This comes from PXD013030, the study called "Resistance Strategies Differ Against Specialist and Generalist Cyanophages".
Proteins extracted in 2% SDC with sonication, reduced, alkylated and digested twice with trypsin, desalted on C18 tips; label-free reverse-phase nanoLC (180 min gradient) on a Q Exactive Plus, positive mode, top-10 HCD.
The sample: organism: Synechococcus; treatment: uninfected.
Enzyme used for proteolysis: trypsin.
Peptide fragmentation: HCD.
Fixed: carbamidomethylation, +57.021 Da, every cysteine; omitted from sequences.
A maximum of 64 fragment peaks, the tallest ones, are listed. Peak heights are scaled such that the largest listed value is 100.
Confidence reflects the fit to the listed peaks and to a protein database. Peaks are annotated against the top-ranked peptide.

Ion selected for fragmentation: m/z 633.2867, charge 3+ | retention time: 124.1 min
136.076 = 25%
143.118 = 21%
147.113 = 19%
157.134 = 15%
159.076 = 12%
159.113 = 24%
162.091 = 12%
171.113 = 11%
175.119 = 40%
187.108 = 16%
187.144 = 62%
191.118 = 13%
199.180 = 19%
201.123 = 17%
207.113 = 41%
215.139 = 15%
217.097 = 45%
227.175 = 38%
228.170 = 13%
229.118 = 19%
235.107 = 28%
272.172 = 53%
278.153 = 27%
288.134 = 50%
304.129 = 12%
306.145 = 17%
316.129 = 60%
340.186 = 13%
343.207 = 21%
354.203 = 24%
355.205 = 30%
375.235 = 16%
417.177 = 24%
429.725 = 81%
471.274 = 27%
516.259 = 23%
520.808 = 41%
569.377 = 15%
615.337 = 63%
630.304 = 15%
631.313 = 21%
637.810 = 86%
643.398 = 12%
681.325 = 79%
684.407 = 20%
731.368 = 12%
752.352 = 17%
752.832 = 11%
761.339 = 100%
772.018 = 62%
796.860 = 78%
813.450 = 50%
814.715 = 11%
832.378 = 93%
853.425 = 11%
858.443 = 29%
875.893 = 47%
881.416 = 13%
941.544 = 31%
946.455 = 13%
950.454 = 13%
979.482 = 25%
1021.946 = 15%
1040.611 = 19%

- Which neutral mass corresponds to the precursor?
  Taking the proton mass 1.00728 off the m/z and then multiplying by 3 gives 1896.838 Da.

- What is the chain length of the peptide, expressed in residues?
  The peptide is 17 residues long.

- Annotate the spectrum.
  159.076 is SA internal, 175.119 is y1, 201.123 is LS internal, 207.113 is a2, 217.097 is b2-18, 229.118 is DL internal, 235.107 is b2, 278.153 is a3, 288.134 is b3-18, 306.145 is b3, 375.235 is y3, 417.177 is PGFD internal, 429.725 is y7(2+), 637.810 is y11(2+), 681.325 is y12(2+), 752.832 is y13-17(2+), 761.339 is y13(2+), 796.860 is y14(2+), 832.378 is y15(2+), 858.443 is y7, 875.893 is y16(2+)

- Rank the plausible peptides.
  - FSAACSPGFDPDRDLSR [99%]
Probable second peptide in the scan: LLVKEDIIPAR/2 at m/z 633.89, with 227.175 is b2, 343.207 is y3, 569.377 is y5, 684.407 is y6, 813.450 is y7, 941.544 is y8, 1040.611 is y9